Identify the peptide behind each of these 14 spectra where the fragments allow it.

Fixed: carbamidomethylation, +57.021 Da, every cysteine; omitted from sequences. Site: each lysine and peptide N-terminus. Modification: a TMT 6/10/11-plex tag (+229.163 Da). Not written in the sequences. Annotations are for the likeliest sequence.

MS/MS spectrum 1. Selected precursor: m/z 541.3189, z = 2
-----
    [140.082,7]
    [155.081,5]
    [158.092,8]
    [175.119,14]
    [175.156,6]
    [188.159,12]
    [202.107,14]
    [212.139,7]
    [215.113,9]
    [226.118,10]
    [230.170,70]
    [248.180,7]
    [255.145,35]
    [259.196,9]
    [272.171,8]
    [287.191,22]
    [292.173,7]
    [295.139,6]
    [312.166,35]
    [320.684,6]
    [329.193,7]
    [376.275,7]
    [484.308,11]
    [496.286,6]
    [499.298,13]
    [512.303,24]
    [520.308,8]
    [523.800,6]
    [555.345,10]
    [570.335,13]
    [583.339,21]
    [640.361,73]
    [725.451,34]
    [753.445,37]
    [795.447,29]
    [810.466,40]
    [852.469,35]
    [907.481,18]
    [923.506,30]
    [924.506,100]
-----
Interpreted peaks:
m/z 175.119: y1 +R
m/z 272.171: y2 +P
m/z 329.193: y3 +G
m/z 499.298: y5 +GL
m/z 570.335: y6 +A
m/z 795.447: y8 +PQ
m/z 287.191: b1 +G
m/z 512.303: b3 +PQ
m/z 583.339: b4 +A
m/z 640.361: b5 +G
m/z 753.445: b6 +L
m/z 810.466: b7 +G
m/z 158.092: y1-NH3
m/z 255.145: y2-NH3
m/z 312.166: y3-NH3
m/z 259.196: a1
m/z 484.308: a3
m/z 555.345: a4
m/z 725.451: a6
m/z 155.081: internal GP
m/z 226.118: internal PQ
m/z 230.170: tag ion
Possible identities:
1. GPQAGLGPR | 0.99

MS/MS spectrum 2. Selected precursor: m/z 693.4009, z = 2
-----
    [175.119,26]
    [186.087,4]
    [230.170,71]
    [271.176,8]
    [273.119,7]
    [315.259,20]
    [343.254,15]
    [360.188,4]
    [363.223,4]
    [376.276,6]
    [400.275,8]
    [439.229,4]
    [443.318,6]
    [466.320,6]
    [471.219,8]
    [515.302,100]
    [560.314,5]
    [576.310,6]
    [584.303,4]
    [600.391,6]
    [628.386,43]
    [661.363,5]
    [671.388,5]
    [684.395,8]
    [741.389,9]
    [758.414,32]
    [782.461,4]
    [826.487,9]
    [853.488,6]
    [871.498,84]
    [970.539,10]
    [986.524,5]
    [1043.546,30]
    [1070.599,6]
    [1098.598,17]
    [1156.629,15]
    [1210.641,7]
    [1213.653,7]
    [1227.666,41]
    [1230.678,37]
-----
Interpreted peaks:
m/z 175.119: y1 +R
m/z 661.363: y7
m/z 758.414: y8 +P
m/z 986.524: y10 +VE
m/z 1043.546: y11 +G
m/z 343.254: b1 +L
m/z 400.275: b2 +G
m/z 628.386: b4 +VE
m/z 782.461: b6 +PG
m/z 1098.598: b10
m/z 271.176: y2-NH3
m/z 741.389: y8-NH3
m/z 315.259: a1
m/z 600.391: a4
m/z 1070.599: a10
m/z 684.395: precursor-H2O(2+)
m/z 471.219: internal PGASAS
m/z 230.170: tag ion
Possible identities:
1. LGVEPGASASIR | 0.70
2. other | 0.30

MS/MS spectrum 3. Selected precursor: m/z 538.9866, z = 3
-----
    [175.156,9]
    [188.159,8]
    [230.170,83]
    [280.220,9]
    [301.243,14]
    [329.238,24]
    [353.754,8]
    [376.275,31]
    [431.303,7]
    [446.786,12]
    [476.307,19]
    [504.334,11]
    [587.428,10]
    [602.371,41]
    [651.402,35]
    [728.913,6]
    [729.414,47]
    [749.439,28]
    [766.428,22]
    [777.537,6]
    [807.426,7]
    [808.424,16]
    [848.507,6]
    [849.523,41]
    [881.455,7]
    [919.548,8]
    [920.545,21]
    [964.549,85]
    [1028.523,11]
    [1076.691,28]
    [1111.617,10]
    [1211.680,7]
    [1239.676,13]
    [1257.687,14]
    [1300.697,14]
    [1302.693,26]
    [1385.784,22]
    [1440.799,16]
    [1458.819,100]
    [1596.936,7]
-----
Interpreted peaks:
m/z 376.275: y1 +K
m/z 504.334: y2 +Q
m/z 651.402: y3 +F
m/z 766.428: y4 +D
m/z 881.455: y5 +D
m/z 1028.523: y6 +F
m/z 587.428: b1 +K
m/z 849.523: b3 +FD
m/z 964.549: b4 +D
m/z 1111.617: b5 +F
m/z 1239.676: b6 +Q
m/z 1211.680: a6
m/z 230.170: tag ion
Possible identities:
1. KFDDFQK | 0.99

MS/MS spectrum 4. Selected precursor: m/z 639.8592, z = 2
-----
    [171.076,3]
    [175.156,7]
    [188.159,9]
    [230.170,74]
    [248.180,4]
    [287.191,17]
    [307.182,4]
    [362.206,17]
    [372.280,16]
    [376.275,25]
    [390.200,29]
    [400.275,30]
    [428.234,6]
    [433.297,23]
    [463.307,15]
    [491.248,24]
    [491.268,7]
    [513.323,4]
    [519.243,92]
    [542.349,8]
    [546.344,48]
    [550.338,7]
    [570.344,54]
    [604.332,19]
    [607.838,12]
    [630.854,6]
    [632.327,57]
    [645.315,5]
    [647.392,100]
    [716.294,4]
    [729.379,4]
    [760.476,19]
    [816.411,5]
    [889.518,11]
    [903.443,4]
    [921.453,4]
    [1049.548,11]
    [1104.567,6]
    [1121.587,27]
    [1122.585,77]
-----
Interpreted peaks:
m/z 376.275: y1 +K
m/z 463.307: y2 +S
m/z 550.338: y3 +S
m/z 647.392: y4 +P
m/z 760.476: y5 +L
m/z 889.518: y6 +E
m/z 390.200: b1 +C
m/z 519.243: b2 +E
m/z 632.327: b3 +L
m/z 729.379: b4 +P
m/z 816.411: b5 +S
m/z 903.443: b6 +S
m/z 362.206: a1
m/z 491.248: a2
m/z 604.332: a3
m/z 630.854: precursor-H2O(2+)
m/z 230.170: tag ion
Possible identities:
1. CELPSSK | 0.99

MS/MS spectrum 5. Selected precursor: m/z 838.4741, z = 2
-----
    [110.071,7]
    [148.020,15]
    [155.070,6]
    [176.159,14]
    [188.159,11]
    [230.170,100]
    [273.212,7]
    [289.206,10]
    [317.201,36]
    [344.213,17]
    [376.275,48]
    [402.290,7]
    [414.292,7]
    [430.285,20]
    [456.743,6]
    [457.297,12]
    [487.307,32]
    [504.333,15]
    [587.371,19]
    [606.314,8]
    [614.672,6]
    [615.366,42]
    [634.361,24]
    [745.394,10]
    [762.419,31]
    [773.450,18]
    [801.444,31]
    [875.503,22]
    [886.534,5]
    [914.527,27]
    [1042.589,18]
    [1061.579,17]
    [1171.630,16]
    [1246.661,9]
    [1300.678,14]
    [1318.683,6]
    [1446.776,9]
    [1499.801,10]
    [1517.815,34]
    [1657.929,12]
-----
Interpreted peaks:
m/z 376.275: y1 +K
m/z 634.361: y3 +EE
m/z 762.419: y4 +Q
m/z 875.503: y5 +L
m/z 1061.579: y6 +W
m/z 1246.661: y8 +GQ
m/z 317.201: b1 +S
m/z 430.285: b2 +L
m/z 487.307: b3 +G
m/z 615.366: b4 +Q
m/z 801.444: b5 +W
m/z 914.527: b6 +L
m/z 1042.589: b7 +Q
m/z 1171.630: b8 +E
m/z 1300.678: b9 +E
m/z 745.394: y4-NH3
m/z 289.206: a1
m/z 402.290: a2
m/z 587.371: a4
m/z 773.450: a5
m/z 886.534: a6
m/z 230.170: tag ion
Possible identities:
1. SLGQWLQEEK | 0.99

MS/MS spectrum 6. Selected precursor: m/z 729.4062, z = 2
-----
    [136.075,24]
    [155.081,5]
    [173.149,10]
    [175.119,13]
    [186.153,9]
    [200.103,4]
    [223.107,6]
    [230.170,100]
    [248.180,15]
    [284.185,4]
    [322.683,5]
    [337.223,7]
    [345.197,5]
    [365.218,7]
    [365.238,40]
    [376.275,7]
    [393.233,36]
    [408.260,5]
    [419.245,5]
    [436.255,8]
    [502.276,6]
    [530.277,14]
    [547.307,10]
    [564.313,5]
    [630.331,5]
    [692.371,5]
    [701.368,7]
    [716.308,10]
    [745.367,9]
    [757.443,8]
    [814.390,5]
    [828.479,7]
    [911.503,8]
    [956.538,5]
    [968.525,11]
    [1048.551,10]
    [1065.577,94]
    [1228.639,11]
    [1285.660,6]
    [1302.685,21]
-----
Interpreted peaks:
m/z 175.119: y1 +R
m/z 502.276: y4 +QAQ
m/z 630.331: y5 +Q
m/z 701.368: y6 +A
m/z 911.503: y8 +PL
m/z 968.525: y9 +G
m/z 1065.577: y10 +P
m/z 393.233: b1 +Y
m/z 547.307: b3 +PG
m/z 757.443: b5 +PL
m/z 828.479: b6 +A
m/z 956.538: b7 +Q
m/z 1048.551: y10-NH3
m/z 365.238: a1
m/z 155.081: internal PG
m/z 200.103: internal AQ
m/z 365.218: internal PGPL
m/z 436.255: internal PGPLA
m/z 564.313: internal PGPLAQ
m/z 136.075: Imm-Y
m/z 230.170: tag ion
Possible identities:
1. YPGPLAQQAQR | 0.99

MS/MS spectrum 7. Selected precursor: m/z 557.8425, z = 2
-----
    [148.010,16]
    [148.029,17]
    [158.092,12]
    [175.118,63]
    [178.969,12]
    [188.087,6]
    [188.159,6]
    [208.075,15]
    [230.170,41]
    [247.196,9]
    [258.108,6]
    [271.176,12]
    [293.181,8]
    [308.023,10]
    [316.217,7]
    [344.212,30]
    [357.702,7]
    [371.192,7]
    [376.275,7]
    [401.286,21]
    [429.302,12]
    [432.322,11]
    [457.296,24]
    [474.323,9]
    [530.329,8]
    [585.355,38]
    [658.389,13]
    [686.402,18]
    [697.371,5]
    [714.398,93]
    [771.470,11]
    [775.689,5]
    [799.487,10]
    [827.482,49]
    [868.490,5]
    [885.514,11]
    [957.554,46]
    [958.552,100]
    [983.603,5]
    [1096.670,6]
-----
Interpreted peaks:
m/z 175.118: y1 +R
m/z 401.286: y3 +LI
m/z 530.329: y4 +E
m/z 658.389: y5 +Q
m/z 771.470: y6 +I
m/z 344.212: b1 +N
m/z 457.296: b2 +I
m/z 585.355: b3 +Q
m/z 714.398: b4 +E
m/z 827.482: b5 +L
m/z 158.092: y1-NH3
m/z 271.176: y2-NH3
m/z 697.371: b4-NH3
m/z 316.217: a1
m/z 429.302: a2
m/z 686.402: a4
m/z 799.487: a5
m/z 258.108: internal QE
m/z 371.192: internal IQE
m/z 230.170: tag ion
Possible identities:
1. NIQELIR | 0.50
2. NIQELLR | 0.50

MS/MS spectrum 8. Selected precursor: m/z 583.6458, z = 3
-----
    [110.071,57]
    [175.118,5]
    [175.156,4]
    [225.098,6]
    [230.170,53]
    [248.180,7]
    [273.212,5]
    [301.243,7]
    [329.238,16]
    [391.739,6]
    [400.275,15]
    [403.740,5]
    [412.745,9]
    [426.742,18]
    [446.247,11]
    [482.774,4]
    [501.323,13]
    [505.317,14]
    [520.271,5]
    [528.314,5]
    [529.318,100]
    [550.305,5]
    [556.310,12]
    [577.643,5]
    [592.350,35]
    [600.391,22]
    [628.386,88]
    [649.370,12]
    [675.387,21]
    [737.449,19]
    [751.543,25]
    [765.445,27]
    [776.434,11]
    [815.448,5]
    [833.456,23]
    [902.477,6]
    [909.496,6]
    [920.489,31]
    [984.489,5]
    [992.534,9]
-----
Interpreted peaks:
m/z 505.317: y2 +EK
m/z 592.350: y3 +S
m/z 984.489: y7
m/z 329.238: b1 +V
m/z 400.275: b2 +A
m/z 529.318: b3 +E
m/z 628.386: b4 +V
m/z 765.445: b5 +H
m/z 426.742: b6(2+) +S
m/z 909.496: b7 +G
m/z 675.387: y4-CH4SO
m/z 776.434: y5-CH4SO
m/z 833.456: y6-CH4SO
m/z 920.489: y7-CH4SO
m/z 446.247: b7-H2O(2+)
m/z 992.534: b8-H2O
m/z 301.243: a1
m/z 501.323: a3
m/z 600.391: a4
m/z 737.449: a5
m/z 577.643: precursor-H2O(3+)
m/z 225.098: internal HS
m/z 110.071: Imm-H
m/z 230.170: tag ion
Possible identities:
1. VAEVHSGTM[+15.9949]SEK | 0.99

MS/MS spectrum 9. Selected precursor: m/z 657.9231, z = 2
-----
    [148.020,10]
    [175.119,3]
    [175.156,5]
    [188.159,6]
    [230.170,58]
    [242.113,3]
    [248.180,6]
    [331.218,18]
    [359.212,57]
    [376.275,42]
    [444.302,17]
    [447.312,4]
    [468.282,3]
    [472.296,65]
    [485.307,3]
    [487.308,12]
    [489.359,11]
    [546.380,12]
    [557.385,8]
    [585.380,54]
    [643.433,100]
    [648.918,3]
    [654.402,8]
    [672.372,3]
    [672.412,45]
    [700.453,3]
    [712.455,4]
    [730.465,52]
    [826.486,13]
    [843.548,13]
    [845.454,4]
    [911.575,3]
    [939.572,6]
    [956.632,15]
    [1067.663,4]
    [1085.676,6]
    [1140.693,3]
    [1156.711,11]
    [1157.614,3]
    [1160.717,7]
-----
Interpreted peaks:
m/z 376.275: y1 +K
m/z 489.359: y2 +I
m/z 546.380: y3 +G
m/z 643.433: y4 +P
m/z 730.465: y5 +S
m/z 843.548: y6 +L
m/z 956.632: y7 +L
m/z 359.212: b1 +E
m/z 472.296: b2 +L
m/z 585.380: b3 +L
m/z 672.412: b4 +S
m/z 826.486: b6 +PG
m/z 939.572: b7 +I
m/z 712.455: y5-H2O
m/z 654.402: b4-H2O
m/z 331.218: a1
m/z 444.302: a2
m/z 557.385: a3
m/z 911.575: a7
m/z 648.918: precursor-H2O(2+)
m/z 242.113: internal SPG
m/z 230.170: tag ion
Possible identities:
1. ELLSPGIK | 0.99

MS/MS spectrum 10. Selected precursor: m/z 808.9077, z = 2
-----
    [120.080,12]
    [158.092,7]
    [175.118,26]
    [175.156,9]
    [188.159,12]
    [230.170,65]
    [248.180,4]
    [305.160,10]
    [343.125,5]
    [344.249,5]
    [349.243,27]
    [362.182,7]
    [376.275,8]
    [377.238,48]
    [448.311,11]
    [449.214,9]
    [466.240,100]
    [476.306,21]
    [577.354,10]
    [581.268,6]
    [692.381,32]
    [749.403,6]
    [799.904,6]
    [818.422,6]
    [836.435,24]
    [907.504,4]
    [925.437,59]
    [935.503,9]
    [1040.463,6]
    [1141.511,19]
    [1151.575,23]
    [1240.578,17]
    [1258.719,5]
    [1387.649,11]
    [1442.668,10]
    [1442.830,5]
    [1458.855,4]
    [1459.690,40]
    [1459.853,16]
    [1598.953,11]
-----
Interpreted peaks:
m/z 175.118: y1 +R
m/z 466.240: y4 +SGF
m/z 581.268: y5 +D
m/z 925.437: y9
m/z 1040.463: y10 +D
m/z 1141.511: y11 +T
m/z 1240.578: y12 +V
m/z 377.238: b1 +F
m/z 476.306: b2 +V
m/z 577.354: b3 +T
m/z 692.381: b4 +D
m/z 749.403: b5 +G
m/z 836.435: b6 +S
m/z 935.503: b7 +V
m/z 1151.575: b9 +TD
m/z 158.092: y1-NH3
m/z 305.160: y2-NH3
m/z 362.182: y3-NH3
m/z 449.214: y4-NH3
m/z 818.422: b6-H2O
m/z 349.243: a1
m/z 448.311: a2
m/z 907.504: a7
m/z 799.904: precursor-H2O(2+)
m/z 120.080: Imm-F
m/z 230.170: tag ion
Possible identities:
1. FVTDGSVTDSGFR | 0.99

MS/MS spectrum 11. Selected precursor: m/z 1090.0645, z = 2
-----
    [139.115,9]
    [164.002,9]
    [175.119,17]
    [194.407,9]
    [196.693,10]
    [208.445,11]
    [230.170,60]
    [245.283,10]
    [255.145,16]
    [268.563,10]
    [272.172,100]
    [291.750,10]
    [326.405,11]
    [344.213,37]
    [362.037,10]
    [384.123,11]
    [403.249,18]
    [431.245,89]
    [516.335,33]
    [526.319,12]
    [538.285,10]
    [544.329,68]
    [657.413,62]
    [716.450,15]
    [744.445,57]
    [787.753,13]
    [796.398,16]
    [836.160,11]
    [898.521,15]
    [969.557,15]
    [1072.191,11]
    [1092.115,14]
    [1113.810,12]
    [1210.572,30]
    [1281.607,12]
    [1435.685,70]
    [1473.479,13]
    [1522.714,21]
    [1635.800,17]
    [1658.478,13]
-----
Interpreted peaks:
m/z 175.119: y1 +R
m/z 272.172: y2 +P
m/z 796.398: y6
m/z 1210.572: y10
m/z 1281.607: y11 +A
m/z 1435.685: y13 +PG
m/z 1522.714: y14 +S
m/z 1635.800: y15 +L
m/z 344.213: b1 +N
m/z 431.245: b2 +S
m/z 544.329: b3 +L
m/z 657.413: b4 +L
m/z 744.445: b5 +S
m/z 898.521: b7 +PG
m/z 969.557: b8 +A
m/z 255.145: y2-NH3
m/z 526.319: b3-H2O
m/z 403.249: a2
m/z 516.335: a3
m/z 716.450: a5
m/z 230.170: tag ion
Possible identities:
1. NSLLSPGAPTSEFFTEPR | 0.99

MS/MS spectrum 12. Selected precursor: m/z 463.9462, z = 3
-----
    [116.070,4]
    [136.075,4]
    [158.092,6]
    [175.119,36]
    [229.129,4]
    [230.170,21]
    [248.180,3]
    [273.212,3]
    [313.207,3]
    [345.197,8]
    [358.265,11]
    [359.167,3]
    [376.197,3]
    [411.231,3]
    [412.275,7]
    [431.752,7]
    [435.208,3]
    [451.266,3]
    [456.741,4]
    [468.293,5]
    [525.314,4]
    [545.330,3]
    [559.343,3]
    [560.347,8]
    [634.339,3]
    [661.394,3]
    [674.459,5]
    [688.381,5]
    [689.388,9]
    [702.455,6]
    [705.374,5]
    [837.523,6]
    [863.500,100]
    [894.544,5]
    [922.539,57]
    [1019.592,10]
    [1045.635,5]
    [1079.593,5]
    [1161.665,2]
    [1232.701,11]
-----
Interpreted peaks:
m/z 175.119: y1 +R
m/z 468.293: y4 +PPV
m/z 525.314: y5 +G
m/z 688.381: y6 +Y
m/z 1045.635: y7 +K
m/z 345.197: b1 +D
m/z 702.455: b2 +K
m/z 922.539: b4 +YG
m/z 1019.592: b5 +P
m/z 158.092: y1-NH3
m/z 451.266: y4-NH3
m/z 674.459: a2
m/z 837.523: a3
m/z 894.544: a4
m/z 136.075: Imm-Y
m/z 230.170: tag ion
Possible identities:
1. DKYGPPVR | 0.99

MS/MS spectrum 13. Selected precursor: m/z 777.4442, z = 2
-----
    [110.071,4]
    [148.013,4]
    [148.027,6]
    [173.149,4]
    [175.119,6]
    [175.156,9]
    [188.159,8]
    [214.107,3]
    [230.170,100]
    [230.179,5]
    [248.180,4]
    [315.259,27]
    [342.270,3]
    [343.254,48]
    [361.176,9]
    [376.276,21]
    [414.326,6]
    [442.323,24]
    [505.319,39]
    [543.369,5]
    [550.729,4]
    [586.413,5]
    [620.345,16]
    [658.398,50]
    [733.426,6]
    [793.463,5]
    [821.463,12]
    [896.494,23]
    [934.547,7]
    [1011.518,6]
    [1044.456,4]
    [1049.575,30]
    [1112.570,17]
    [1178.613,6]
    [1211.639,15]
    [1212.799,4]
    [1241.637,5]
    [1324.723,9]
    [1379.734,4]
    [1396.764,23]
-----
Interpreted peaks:
m/z 376.276: y1 +K
m/z 505.319: y2 +E
m/z 620.345: y3 +D
m/z 733.426: y4 +L
m/z 896.494: y5 +Y
m/z 1011.518: y6 +D
m/z 1112.570: y7 +T
m/z 1211.639: y8 +V
m/z 343.254: b1 +L
m/z 442.323: b2 +V
m/z 543.369: b3 +T
m/z 658.398: b4 +D
m/z 821.463: b5 +Y
m/z 934.547: b6 +L
m/z 1049.575: b7 +D
m/z 1178.613: b8 +E
m/z 315.259: a1
m/z 414.326: a2
m/z 793.463: a5
m/z 230.170: tag ion
Possible identities:
1. LVTDYLDEK | 0.99

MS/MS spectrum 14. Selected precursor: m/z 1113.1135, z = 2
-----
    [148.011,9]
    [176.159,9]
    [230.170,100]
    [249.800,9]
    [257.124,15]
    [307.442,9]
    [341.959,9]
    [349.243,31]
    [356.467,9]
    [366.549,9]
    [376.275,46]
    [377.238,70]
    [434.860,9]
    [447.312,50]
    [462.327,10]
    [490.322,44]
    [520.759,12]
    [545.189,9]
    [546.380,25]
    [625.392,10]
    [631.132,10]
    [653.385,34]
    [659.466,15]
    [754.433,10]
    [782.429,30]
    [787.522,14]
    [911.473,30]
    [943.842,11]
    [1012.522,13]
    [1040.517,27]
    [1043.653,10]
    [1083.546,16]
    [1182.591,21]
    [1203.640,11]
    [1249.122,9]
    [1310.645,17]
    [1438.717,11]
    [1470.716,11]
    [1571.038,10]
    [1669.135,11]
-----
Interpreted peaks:
m/z 376.275: y1 +K
m/z 447.312: y2 +A
m/z 546.380: y3 +V
m/z 659.466: y4 +L
m/z 787.522: y5 +Q
m/z 377.238: b1 +F
m/z 490.322: b2 +L
m/z 653.385: b3 +Y
m/z 782.429: b4 +E
m/z 911.473: b5 +E
m/z 1040.517: b6 +E
m/z 1182.591: b8 +AA
m/z 1310.645: b9 +Q
m/z 1438.717: b10 +Q
m/z 349.243: a1
m/z 462.327: a2
m/z 625.392: a3
m/z 754.433: a4
m/z 1012.522: a6
m/z 257.124: internal QQ
m/z 230.170: tag ion
Possible identities:
1. FLYEEEAAQQQLVAK | 0.99

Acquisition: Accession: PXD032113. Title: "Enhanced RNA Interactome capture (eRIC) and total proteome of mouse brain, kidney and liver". Source organism: Mus musculus. Ex vivo enhanced RNA interactome capture (eRIC) was used to define the RNA-bound proteomes of mouse brain, kidney and liver, comparing UV-crosslinked organ cryosections with non-crosslinked controls and with the total proteome input. Cleavage enzyme: trypsin. For these measurements the instrument was Orbitrap Fusion Lumos.